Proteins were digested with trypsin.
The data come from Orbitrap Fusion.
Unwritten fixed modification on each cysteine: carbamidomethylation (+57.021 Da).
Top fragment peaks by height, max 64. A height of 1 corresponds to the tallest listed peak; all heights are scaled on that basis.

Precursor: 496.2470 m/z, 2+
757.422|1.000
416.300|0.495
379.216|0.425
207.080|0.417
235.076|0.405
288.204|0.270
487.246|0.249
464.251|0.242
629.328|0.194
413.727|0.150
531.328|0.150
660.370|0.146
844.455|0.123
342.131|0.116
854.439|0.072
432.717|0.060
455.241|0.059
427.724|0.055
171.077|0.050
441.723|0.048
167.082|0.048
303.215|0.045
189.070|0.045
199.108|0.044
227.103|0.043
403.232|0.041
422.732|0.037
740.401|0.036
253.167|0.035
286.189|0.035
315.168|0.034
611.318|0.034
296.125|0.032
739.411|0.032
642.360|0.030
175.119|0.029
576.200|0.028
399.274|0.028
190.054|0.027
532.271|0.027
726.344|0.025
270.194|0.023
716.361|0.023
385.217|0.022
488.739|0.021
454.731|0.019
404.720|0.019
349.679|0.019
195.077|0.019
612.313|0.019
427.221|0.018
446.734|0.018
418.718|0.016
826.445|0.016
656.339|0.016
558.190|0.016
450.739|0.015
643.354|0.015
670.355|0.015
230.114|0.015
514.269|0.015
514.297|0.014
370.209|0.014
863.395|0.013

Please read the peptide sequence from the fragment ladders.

The precursor at m/z 496.2470, charge 2+, has a neutral mass of 990.479 Da.

With water plus a proton (19.018) as the starting point, the y ladder from the C-terminus reads:
y2 303.215: +284.197 = possibly K + R (order not shown)
y3 416.300: +113.085 = L/I
y4 531.328: +115.028 = D
y5 660.370: +129.042 = E
y6 757.422: +97.052 = P
y7 844.455: +87.033 = S
From the end of the y ladder to the whole peptide (MH+): 147.03 = M(+15.99)

b ladder (N-terminus first), start = proton (1.007):
b2 235.076: +234.069 = possibly M(+15.99) + S (order not shown)
b? 576.200: +341.124 = an unresolved gap
Remainder from the last b ion to MH+ minus water: 397.28 = an unresolved gap

From these steps alone: M(ox)SPEDL{284.197}. I and L are not distinguished.

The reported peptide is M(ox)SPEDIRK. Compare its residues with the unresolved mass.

- RK: calculated 284.196, observed 284.197
The whole peptide comes to 990.480 Da, against 990.479 measured.

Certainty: 99%
Ions assigned: y2 (303.215), y3 (416.300), y4 (531.328), y5 (660.370), y6 (757.422), y6++ (379.216), y7 (844.455), y7++ (422.732), b2 (235.076), b5 (576.200), y2-NH3 (286.189), y3-NH3 (399.274), y4-NH3 (514.297), y5-H2O (642.360), y6-H2O (739.411), y6-NH3 (740.401), y6-H2O++ (370.209), y7-H2O (826.445), y7-H2O++ (413.727), b2-CH4SO (171.077), b5-H2O (558.190), a2 (207.080), p-CH4SO++ (464.251), p-H2O++ (487.246), internal PE-CO (199.108), internal PE (227.103), internal IR (270.194), internal PED (342.131), internal PEDIR (611.318)